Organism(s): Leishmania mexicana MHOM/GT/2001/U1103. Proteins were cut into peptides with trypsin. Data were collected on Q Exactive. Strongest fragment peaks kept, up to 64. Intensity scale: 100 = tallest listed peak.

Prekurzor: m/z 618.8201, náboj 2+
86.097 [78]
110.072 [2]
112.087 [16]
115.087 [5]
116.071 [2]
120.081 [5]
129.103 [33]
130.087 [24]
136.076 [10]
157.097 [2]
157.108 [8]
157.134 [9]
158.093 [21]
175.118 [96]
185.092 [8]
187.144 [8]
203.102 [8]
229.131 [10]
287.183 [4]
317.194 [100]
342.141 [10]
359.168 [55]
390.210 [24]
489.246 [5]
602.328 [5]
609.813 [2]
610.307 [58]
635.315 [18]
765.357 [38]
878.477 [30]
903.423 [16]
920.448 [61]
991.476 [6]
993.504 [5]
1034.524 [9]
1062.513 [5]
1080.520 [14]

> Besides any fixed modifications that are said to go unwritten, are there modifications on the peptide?
Negative.

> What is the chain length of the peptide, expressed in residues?
The peptide has 11 residues.

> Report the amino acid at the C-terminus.
Arginine, symbol R.

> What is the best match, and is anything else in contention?
1. RSDLYIGDAAR, probability 99%

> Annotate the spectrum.
  317.194 y3
  175.118 y1
  86.097 Imm-L/I
  920.448 b8
  610.307 precursor-NH3++
  359.168 b3
  878.477 y8
  158.093 y1-NH3
  635.315 b5
  112.087 Imm-R-NH3
  903.423 b8-NH3
  1080.520 y10
  229.131 y2-NH3
  342.141 b3-NH3
  136.076 Imm-Y
  1034.524 a10
  157.108 y1-H2O
  991.476 b9
  489.246 y5
  993.504 y9
  1062.513 b10
  602.328 y6
  609.813 precursor-H2O++